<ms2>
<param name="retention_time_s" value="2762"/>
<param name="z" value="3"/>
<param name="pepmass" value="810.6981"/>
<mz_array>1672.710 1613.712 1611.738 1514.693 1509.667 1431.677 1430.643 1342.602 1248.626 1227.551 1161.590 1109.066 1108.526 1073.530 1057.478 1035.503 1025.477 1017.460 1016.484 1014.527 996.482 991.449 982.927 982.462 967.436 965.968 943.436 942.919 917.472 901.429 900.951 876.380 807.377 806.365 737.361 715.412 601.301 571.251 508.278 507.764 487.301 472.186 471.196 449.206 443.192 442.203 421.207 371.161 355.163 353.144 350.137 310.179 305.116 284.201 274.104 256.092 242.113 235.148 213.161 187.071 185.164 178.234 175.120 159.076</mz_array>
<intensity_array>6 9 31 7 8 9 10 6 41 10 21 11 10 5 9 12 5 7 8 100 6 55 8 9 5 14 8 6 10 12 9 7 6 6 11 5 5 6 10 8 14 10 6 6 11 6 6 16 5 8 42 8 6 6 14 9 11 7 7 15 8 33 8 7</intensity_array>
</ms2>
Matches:
* GEYVPGSEPTADAVGTFEAGYKY + a sodium ion in place of a proton (+21.982 Da) (site open) (0.90)
Fragment ions: 310.179 = y2; 601.301 = y5; 1057.478 = y9; 1227.551 = y11; 1342.602 = y12; 1514.693 = y14; 1611.738 = y15; 806.365 = y15++; 942.919 = y18++; 991.449 = y19++; 187.071 = b2; 350.137 = b3; 449.206 = b4; 1017.460 = b10; 1430.643 = b15; 982.462 = y19-H2O++; 982.927 = y19-NH3++; 159.076 = a2; 421.207 = a4; 242.113 = int. PGS; 256.092 = int. GSE-H2O; 274.104 = int. GSE; 371.161 = int. PGSE

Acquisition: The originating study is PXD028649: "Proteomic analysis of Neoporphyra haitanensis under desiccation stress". The sample originates from Pyropia haitanensis. Experimental condition: material: thalli; treatment: hydrated (control). The peptides come from proteins digested with trypsin. These are HCD spectra acquired on Orbitrap Fusion Lumos.